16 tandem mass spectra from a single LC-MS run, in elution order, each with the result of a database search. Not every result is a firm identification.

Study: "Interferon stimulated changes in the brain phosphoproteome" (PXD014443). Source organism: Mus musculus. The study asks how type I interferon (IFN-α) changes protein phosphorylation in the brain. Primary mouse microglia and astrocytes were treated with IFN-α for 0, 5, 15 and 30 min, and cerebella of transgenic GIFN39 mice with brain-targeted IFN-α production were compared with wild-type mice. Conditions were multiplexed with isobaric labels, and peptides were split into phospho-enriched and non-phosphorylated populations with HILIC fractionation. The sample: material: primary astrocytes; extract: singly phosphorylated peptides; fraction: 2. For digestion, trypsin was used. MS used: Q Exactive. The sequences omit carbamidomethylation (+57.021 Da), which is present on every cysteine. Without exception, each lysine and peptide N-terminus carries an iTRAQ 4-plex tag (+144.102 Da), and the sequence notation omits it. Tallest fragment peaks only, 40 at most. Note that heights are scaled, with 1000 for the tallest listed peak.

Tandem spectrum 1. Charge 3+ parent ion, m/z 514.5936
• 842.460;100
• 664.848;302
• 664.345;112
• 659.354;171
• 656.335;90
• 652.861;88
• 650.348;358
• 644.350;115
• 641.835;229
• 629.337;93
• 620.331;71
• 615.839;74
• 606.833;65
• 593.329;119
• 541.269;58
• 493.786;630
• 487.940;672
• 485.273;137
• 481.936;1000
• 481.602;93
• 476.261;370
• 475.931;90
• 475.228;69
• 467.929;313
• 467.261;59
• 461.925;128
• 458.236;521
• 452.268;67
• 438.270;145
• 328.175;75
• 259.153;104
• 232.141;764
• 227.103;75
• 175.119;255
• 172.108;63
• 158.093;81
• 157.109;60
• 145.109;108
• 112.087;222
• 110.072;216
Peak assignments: [(481.936, "p-H3PO4 3+"), (232.141, "y2"), (493.786, "b6-H3PO4 2+"), (458.236, "y4"), (175.119, "y1"), (112.087, "imm R-NH3"), (593.329, "y9-H3PO4 2+"), (145.109, "whole tag"), (259.153, "b1"), (158.093, "y1-NH3"), (227.103, "PE internal"), (328.175, "b2-H2O"), (475.228, "b3"), (452.268, "b5 2+"), (606.833, "b8-H3PO4 2+"), (157.109, "y1-H2O"), (541.269, "y5-H3PO4")]
Candidates:
1. NSERKT[Phospho]PEGR, 0.99
Modified residues: phosphorylation on T6; Bond coverage: 6 of 9; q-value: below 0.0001; Neutral mass: 1540.759 Da

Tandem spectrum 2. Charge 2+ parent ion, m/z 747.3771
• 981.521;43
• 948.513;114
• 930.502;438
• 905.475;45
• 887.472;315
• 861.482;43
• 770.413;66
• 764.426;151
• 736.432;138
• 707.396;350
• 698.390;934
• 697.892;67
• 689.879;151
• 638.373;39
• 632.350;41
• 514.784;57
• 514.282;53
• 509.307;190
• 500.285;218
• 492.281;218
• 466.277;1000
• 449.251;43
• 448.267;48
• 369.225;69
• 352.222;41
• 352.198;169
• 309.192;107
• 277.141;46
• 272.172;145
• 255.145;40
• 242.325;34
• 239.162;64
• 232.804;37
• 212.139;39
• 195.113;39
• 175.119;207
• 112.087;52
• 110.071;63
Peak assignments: [(466.277, "y4"), (698.390, "p-H3PO4 2+"), (930.502, "b8-H3PO4"), (887.472, "y9-H3PO4"), (492.281, "b3-NH3"), (175.119, "y1"), (509.307, "b3"), (352.198, "y3-NH3"), (764.426, "b6"), (272.172, "y2"), (736.432, "a6"), (369.225, "y3"), (110.071, "imm H"), (514.784, "b9-H3PO4 2+ isotope"), (514.282, "b9-H3PO4 2+"), (112.087, "imm R-NH3"), (448.267, "y4-H2O"), (861.482, "b7"), (449.251, "y4-NH3"), (632.350, "y6-H3PO4"), (255.145, "y2-NH3"), (195.113, "PP internal")]
Candidates:
1. AHRPSAPS[Phospho]PPPR, 0.99
Modified residues: phosphorylation on S8; Bond coverage: 7 of 11; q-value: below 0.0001; Neutral mass: 1492.740 Da

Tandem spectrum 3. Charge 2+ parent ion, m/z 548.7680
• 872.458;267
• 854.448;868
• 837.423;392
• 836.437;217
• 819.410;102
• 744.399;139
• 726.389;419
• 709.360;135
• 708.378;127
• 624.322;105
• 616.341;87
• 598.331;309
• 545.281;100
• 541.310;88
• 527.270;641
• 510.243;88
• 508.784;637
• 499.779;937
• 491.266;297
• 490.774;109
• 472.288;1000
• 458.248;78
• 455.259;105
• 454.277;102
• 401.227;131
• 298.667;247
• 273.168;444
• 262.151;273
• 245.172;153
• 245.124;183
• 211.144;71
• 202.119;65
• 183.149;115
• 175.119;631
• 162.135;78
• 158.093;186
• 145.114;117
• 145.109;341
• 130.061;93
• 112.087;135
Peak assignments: [(472.288, "y4"), (499.779, "p-H3PO4 2+"), (527.270, "b4-H3PO4"), (175.119, "y1"), (273.168, "b1"), (726.389, "y7-H3PO4"), (145.109, "whole tag"), (598.331, "y6-H3PO4"), (262.151, "y2"), (158.093, "y1-NH3"), (245.124, "y2-NH3"), (245.172, "a1"), (112.087, "imm R-NH3"), (401.227, "b2"), (183.149, "PL-CO internal"), (624.322, "b5-H3PO4"), (455.259, "y4-NH3"), (454.277, "y4-H2O"), (541.310, "y5-H3PO4"), (458.248, "b3"), (211.144, "PL internal")]
Candidates:
1. QQGS[Phospho]PLSR, 0.99
Modified residues: phosphorylation on S4; Bond coverage: 6 of 7; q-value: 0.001; Neutral mass: 1095.521 Da

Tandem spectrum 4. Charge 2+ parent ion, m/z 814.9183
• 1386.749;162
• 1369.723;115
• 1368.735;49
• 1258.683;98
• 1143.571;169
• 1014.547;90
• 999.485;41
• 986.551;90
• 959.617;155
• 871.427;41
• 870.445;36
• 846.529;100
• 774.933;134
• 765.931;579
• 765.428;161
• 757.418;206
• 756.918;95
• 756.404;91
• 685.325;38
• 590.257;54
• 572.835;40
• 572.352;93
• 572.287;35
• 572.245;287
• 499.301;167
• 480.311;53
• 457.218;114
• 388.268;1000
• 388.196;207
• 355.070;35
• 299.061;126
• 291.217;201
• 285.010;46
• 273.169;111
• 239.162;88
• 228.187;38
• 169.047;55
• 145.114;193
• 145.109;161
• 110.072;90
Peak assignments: [(388.268, "y2"), (765.931, "p-H3PO4 2+"), (572.245, "b4-H3PO4"), (388.196, "b2"), (291.217, "y1"), (499.301, "y3-H2O"), (145.109, "whole tag"), (959.617, "y6"), (457.218, "b3-H3PO4"), (273.169, "b1"), (846.529, "y5"), (1258.683, "y9-H3PO4"), (572.352, "LGKE internal"), (1014.547, "b7-H3PO4"), (480.311, "y6 2+"), (685.325, "b5-H3PO4")]
Candidates:
1. QDS[Phospho]DLGKEPK, 0.99
Modified residues: phosphorylation on S3; Bond coverage: 6 of 9; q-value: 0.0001; Neutral mass: 1627.822 Da

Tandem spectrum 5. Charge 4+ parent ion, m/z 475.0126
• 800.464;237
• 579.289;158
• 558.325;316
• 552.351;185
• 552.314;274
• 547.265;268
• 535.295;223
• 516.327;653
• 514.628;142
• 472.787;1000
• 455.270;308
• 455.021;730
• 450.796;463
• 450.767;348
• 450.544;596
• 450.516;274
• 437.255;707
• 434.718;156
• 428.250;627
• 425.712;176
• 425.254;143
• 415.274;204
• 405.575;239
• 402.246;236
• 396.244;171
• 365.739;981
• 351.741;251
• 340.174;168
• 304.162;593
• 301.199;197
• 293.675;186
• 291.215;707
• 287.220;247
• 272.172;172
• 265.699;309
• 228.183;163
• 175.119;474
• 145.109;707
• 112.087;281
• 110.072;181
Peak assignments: [(472.787, "b6 2+"), (365.739, "b4 2+"), (291.215, "y1"), (145.109, "whole tag"), (516.327, "y3"), (428.250, "y6-H3PO4 2+"), (450.767, "p-H3PO4 4+ isotope"), (265.699, "b2 2+"), (112.087, "imm R-NH3"), (450.516, "p-H3PO4 4+"), (405.575, "b8 3+"), (402.246, "y2-NH3"), (535.295, "y8-H3PO4 2+"), (415.274, "b5 2+")]
Candidates:
1. LKAEVDNRS[Phospho]PQK, 0.99
Modified residues: phosphorylation on S9; Bond coverage: 7 of 11; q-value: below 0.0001; Neutral mass: 1896.021 Da

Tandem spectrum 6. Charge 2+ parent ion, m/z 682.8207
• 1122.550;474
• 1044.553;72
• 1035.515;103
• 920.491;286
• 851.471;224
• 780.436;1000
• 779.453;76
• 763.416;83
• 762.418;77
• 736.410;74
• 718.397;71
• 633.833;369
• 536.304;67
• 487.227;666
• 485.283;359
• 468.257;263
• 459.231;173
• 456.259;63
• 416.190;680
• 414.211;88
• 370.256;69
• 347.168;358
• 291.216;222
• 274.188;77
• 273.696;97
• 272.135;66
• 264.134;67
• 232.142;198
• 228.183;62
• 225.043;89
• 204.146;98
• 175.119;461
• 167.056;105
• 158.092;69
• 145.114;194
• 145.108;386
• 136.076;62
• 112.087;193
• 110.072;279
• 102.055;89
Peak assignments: [(780.436, "y7"), (416.190, "b3-H3PO4"), (487.227, "b4-H3PO4"), (175.119, "y1"), (145.108, "whole tag"), (633.833, "p-H3PO4 2+"), (485.283, "y4"), (347.168, "b2"), (920.491, "y9-H3PO4"), (468.257, "y4-NH3"), (851.471, "y8"), (232.142, "b1"), (112.087, "imm R-NH3"), (1035.515, "y10-H3PO4"), (204.146, "a1"), (763.416, "y7-NH3"), (158.092, "y1-NH3"), (272.135, "y2-NH3")]
Candidates:
1. SDS[Phospho]APPTPVNR, 0.99
Modified residues: phosphorylation on S3; Bond coverage: 6 of 10; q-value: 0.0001; Neutral mass: 1363.627 Da

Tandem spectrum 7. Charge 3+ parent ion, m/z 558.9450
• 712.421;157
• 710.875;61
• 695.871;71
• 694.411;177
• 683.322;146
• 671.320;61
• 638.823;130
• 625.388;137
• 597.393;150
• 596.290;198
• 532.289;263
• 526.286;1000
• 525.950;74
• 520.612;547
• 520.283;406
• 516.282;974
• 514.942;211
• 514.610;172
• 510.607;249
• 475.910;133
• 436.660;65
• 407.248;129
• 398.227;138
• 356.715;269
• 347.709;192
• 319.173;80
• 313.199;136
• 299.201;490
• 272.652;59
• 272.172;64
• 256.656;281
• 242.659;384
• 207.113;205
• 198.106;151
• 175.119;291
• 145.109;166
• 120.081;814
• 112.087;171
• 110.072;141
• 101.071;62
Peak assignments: [(526.286, "p-H3PO4 3+"), (120.081, "imm F"), (175.119, "y1"), (256.656, "b4 2+"), (356.715, "b6 2+"), (347.709, "b6-H2O 2+"), (694.411, "b6-H2O"), (112.087, "imm R-NH3"), (145.109, "whole tag"), (712.421, "b6"), (597.393, "a5"), (398.227, "b3-NH3"), (625.388, "b5"), (313.199, "b5 2+"), (638.823, "y13-H3PO4 2+"), (319.173, "y3"), (272.652, "y5-H3PO4 2+")]
Candidates:
1. RGGPISFSSS[Phospho]RSGR, 0.50
2. RGGPISFSS[Phospho]SRSGR, 0.25
3. RGGPISFS[Phospho]SSRSGR, 0.20
Positional isomers that this scan does not fully resolve.
Neutral mass: 1673.813 Da

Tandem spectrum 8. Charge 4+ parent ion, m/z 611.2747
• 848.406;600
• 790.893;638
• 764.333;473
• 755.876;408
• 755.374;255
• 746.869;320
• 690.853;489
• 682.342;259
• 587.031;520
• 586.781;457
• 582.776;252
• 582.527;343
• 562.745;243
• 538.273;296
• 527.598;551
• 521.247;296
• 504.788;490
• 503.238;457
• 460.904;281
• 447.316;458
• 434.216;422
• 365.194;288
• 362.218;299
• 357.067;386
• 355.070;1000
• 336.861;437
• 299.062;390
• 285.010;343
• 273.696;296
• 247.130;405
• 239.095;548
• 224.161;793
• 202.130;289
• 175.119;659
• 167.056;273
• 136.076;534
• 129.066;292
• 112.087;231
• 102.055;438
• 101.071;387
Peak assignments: [(224.161, "y2 2+"), (175.119, "y1"), (790.893, "y11 2+"), (848.406, "y12 2+"), (527.598, "y11 3+"), (136.076, "imm Y"), (587.031, "p-H3PO4 4+ isotope"), (504.788, "y6 2+"), (690.853, "y9 2+"), (764.333, "b6-H3PO4"), (447.316, "y2"), (586.781, "p-H3PO4 4+"), (102.055, "imm E"), (336.861, "y6 3+"), (434.216, "b3-H3PO4"), (755.876, "y10 2+ isotope"), (101.071, "imm Q"), (362.218, "y4 2+"), (521.247, "b4-H3PO4"), (202.130, "b1"), (365.194, "b2"), (460.904, "y9 3+"), (682.342, "y9-NH3 2+"), (755.374, "y10 2+"), (112.087, "imm R-NH3")]
Candidates:
1. GYS[Phospho]SQDAEEQDREFEKR, 0.90
2. GYSS[Phospho]QDAEEQDREFEKR, 0.05
Positional isomers that this scan does not fully resolve.
Modified residues: phosphorylation on S3; Bond coverage: 10 of 16; Neutral mass: 2441.070 Da

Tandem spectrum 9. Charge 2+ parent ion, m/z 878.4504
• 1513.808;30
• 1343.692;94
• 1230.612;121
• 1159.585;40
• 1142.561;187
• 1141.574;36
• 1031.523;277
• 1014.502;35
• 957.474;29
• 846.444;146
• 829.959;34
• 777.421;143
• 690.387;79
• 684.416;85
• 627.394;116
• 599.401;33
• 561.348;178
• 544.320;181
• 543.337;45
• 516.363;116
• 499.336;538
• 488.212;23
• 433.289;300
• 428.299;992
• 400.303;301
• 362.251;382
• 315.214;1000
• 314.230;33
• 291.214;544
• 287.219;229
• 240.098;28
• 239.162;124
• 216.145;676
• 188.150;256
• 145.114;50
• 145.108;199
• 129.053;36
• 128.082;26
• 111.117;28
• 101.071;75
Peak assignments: [(315.214, "b2"), (428.299, "b3"), (216.145, "b1"), (291.214, "y1"), (499.336, "b4"), (362.251, "y2"), (400.303, "a3"), (433.289, "y3"), (1031.523, "y9-H3PO4"), (188.150, "a1"), (287.219, "a2"), (145.108, "whole tag"), (544.320, "y4-NH3"), (561.348, "y4"), (846.444, "y7-H3PO4"), (777.421, "y6"), (1230.612, "y11-H3PO4"), (627.394, "b5"), (1343.692, "y12-H3PO4"), (684.416, "b6"), (690.387, "y5"), (101.071, "imm Q"), (543.337, "y4-H2O"), (1159.585, "y10-H3PO4"), (599.401, "a5")]
Candidates:
1. AVLAQGQS[Phospho]SEQAAK, 0.98
Modified residues: phosphorylation on S8; Bond coverage: 12 of 13; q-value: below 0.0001; Neutral mass: 1754.886 Da

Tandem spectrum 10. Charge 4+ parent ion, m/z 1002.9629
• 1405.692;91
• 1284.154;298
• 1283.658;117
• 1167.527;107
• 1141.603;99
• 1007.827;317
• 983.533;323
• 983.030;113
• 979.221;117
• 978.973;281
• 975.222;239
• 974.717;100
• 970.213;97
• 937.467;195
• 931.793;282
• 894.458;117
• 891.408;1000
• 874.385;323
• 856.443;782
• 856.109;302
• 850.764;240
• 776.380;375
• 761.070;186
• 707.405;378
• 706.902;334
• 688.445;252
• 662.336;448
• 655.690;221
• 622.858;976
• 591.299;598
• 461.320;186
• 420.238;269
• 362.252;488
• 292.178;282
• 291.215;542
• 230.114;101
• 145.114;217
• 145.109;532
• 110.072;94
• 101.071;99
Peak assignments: [(891.408, "b7"), (622.858, "y10 2+"), (591.299, "b4"), (291.215, "y1"), (145.109, "whole tag"), (362.252, "y2"), (662.336, "b5"), (707.405, "y12-H3PO4 2+ isotope"), (776.380, "b6"), (706.902, "y12-H3PO4 2+"), (874.385, "b7-NH3"), (1284.154, "y23-H3PO4 2+ isotope"), (292.178, "b1"), (420.238, "b2"), (688.445, "y5"), (461.320, "y3"), (1283.658, "y23-H3PO4 2+"), (983.030, "y17-H3PO4 2+"), (230.114, "TQ internal"), (101.071, "imm Q")]
Candidates:
1. FQGNANDPDQNGNNTQSPPSRDVS[Phospho]PTSRDNLVAK, 0.80
Neutral mass: 4007.822 Da

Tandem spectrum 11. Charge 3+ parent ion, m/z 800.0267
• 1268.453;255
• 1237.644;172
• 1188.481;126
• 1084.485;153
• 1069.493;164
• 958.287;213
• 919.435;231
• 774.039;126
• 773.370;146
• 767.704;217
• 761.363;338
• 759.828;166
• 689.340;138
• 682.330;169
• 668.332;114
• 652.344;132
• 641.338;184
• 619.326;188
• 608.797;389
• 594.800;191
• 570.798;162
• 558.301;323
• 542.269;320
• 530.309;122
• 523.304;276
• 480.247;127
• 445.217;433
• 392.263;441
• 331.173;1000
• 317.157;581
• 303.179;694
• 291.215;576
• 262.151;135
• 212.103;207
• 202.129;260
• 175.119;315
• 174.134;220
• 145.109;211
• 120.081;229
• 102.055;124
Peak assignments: [(317.157, "b2"), (291.215, "y1"), (392.263, "y2"), (445.217, "b3"), (608.797, "b9 2+"), (558.301, "b4"), (523.304, "y3"), (202.129, "b1"), (120.081, "imm F"), (174.134, "a1"), (145.109, "whole tag"), (682.330, "b10 2+"), (689.340, "b5"), (652.344, "y4"), (480.247, "b7 2+"), (102.055, "imm E"), (530.309, "a4")]
Candidates:
1. GDQLMNRQEFSS[Phospho]EEMTK, 0.60
2. GDQLMNRQEFS[Phospho]SEEMTK, 0.35
Positional isomers that this scan does not fully resolve.
Neutral mass: 2397.058 Da

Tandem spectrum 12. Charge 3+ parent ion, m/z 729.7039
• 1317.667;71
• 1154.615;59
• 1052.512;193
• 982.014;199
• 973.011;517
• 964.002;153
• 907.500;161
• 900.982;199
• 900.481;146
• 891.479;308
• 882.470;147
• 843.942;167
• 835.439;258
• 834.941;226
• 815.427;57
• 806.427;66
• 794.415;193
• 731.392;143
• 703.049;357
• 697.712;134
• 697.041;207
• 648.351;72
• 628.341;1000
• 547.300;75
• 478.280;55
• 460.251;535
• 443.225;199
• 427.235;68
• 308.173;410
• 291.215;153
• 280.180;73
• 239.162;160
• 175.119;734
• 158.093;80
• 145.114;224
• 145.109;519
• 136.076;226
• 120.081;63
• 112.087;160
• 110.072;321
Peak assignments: [(628.341, "y6"), (175.119, "y1"), (460.251, "y4"), (145.109, "whole tag"), (308.173, "b1"), (891.479, "y17-H3PO4 2+"), (835.439, "y16-H3PO4 2+ isotope"), (136.076, "imm Y"), (834.941, "y16-H3PO4 2+"), (697.041, "p-H3PO4 3+"), (443.225, "y4-NH3"), (794.415, "b6"), (907.500, "b7"), (112.087, "imm R-NH3"), (731.392, "b12-H3PO4 2+"), (158.093, "y1-NH3"), (547.300, "b4-H2O"), (280.180, "a1"), (648.351, "b5-H2O"), (427.235, "y8-H3PO4 2+"), (806.427, "y15-H3PO4 2+"), (478.280, "b3")]
Candidates:
1. YLGSTQLLSERS[Phospho]PAPSTR, 0.98
Modified residues: phosphorylation on S12; Bond coverage: 7 of 17; Neutral mass: 2186.090 Da

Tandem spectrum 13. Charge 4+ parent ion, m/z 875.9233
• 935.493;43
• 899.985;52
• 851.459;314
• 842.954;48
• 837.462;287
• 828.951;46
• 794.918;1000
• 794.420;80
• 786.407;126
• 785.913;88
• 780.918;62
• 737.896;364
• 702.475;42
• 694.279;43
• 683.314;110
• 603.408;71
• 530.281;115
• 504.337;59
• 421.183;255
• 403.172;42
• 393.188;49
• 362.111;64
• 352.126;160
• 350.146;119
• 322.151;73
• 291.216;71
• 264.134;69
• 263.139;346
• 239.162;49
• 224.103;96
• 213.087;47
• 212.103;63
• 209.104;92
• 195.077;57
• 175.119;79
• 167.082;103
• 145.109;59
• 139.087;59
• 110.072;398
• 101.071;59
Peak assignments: [(794.918, "b13 2+"), (110.072, "imm H"), (737.896, "b12 2+"), (263.139, "y2"), (851.459, "b14 2+"), (421.183, "PDHA internal"), (786.407, "b13-NH3 2+"), (350.146, "PDH internal"), (530.281, "b13 3+"), (683.314, "y6"), (209.104, "HA internal"), (785.913, "b13-H2O 2+"), (603.408, "b3"), (362.111, "PPS[Phospho] internal"), (145.109, "whole tag"), (504.337, "b2"), (101.071, "imm Q"), (899.985, "b15 2+"), (213.087, "PD internal"), (702.475, "b4")]
Candidates:
1. SKVVGGRENGSDNLPPS[Phospho]PGSGDQTLPDHAPF, 0.60
2. SKVVGGRENGSDNLPPSPGS[Phospho]GDQTLPDHAPF, 0.15
3. SKVVGGRENGSDNLPPSPGSGDQT[Phospho]LPDHAPF, 0.10
Positional isomers that this scan does not fully resolve.
Neutral mass: 3499.664 Da

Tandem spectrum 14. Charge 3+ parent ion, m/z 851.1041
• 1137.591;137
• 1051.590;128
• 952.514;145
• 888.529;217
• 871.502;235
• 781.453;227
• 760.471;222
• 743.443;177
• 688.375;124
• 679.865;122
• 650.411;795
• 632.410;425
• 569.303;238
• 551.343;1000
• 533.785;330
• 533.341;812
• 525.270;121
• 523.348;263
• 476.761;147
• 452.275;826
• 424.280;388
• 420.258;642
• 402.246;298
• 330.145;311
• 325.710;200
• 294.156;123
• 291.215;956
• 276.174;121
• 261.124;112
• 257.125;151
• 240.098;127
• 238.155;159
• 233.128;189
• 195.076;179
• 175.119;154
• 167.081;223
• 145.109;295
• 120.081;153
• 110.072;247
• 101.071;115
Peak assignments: [(551.343, "b4"), (291.215, "y1"), (452.275, "b3"), (533.341, "y3"), (650.411, "b5"), (420.258, "y2"), (632.410, "y4"), (424.280, "a3"), (533.785, "b9 2+"), (402.246, "y2-H2O"), (145.109, "whole tag"), (523.348, "a4"), (110.072, "imm H"), (569.303, "b10 2+"), (871.502, "y6-NH3"), (781.453, "b6"), (760.471, "y5"), (888.529, "y6"), (325.710, "b5 2+"), (233.128, "PY-CO internal"), (743.443, "y5-NH3"), (257.125, "QQ internal"), (476.761, "b8 2+"), (952.514, "b8"), (1137.591, "b10"), (1051.590, "y7"), (294.156, "GHV internal"), (525.270, "b9-NH3 2+"), (276.174, "b4 2+"), (101.071, "imm Q"), (261.124, "PY internal")]
Candidates:
1. LGHVVMGNNAVS[Phospho]PYQQVIEK, 0.99
Modified residues: phosphorylation on S12; Bond coverage: 14 of 19; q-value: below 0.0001; Neutral mass: 2550.290 Da

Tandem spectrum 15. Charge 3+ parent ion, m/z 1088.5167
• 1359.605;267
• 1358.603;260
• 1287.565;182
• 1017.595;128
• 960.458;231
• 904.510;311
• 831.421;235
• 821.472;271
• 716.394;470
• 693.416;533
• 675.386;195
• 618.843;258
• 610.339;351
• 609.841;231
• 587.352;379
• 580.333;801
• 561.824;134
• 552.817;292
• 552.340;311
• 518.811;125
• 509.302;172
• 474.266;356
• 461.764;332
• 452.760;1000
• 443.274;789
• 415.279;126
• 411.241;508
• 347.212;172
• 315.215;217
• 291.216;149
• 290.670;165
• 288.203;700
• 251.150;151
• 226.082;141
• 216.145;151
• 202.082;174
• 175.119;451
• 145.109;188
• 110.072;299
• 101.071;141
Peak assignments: [(452.760, "b7-H2O 2+"), (580.333, "b4"), (443.274, "b3"), (288.203, "y2"), (693.416, "b5"), (411.241, "b6 2+"), (716.394, "y6"), (175.119, "y1"), (587.352, "y5"), (474.266, "y4"), (461.764, "b7 2+"), (552.340, "a4"), (904.510, "b7-H2O"), (110.072, "imm H"), (552.817, "b9-H2O 2+"), (821.472, "b6"), (1359.605, "y12-H3PO4 isotope"), (1358.603, "y12-H3PO4"), (618.843, "b10 2+"), (831.421, "y7"), (960.458, "y8"), (609.841, "b10-H2O 2+"), (315.215, "b2"), (675.386, "b11 2+"), (145.109, "whole tag"), (1287.565, "y11-H3PO4"), (202.082, "SN internal"), (347.212, "b5 2+"), (509.302, "b8-H2O 2+"), (290.670, "b4 2+"), (216.145, "b1"), (251.150, "HL internal"), (101.071, "imm Q"), (561.824, "b9 2+"), (1017.595, "b8-H2O"), (415.279, "a3")]
Candidates:
1. AVQHLQTISNLSENQAS[Phospho]EEEDELGELR, 0.95
Modified residues: phosphorylation on S17; Bond coverage: 17 of 26; Neutral mass: 3262.528 Da

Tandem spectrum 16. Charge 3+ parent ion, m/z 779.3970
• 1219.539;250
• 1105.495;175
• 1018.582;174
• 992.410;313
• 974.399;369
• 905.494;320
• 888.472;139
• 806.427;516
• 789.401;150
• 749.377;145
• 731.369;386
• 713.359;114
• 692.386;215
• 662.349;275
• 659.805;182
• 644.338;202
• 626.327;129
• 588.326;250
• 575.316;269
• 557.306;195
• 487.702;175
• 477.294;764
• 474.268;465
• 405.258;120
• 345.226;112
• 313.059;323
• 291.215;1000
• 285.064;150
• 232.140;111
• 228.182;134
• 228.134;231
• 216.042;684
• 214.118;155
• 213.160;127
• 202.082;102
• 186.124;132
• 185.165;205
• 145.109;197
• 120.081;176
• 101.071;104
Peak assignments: [(291.215, "y1"), (477.294, "y2"), (216.042, "imm Y(ph)"), (806.427, "y5"), (474.268, "b3"), (731.369, "b6-H2O"), (974.399, "b7-H2O"), (905.494, "y6"), (992.410, "b7"), (662.349, "b5"), (575.316, "b4"), (1219.539, "b9"), (588.326, "y3-NH3"), (228.134, "LN internal"), (692.386, "y4"), (185.165, "VL-CO internal"), (644.338, "b5-H2O"), (145.109, "whole tag"), (557.306, "b4-H2O"), (1105.495, "b8"), (1018.582, "y7"), (214.118, "NV internal"), (789.401, "y5-NH3"), (749.377, "b6"), (888.472, "y6-NH3"), (186.124, "NV-CO internal"), (213.160, "VL internal"), (345.226, "b2"), (232.140, "b1"), (101.071, "imm Q"), (202.082, "NS internal")]
Candidates:
1. SLETSSY[Phospho]LNVLVNSQWK, 0.98
Modified residues: phosphorylation on Y7; Bond coverage: 15 of 16; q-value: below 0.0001; Neutral mass: 2335.169 Da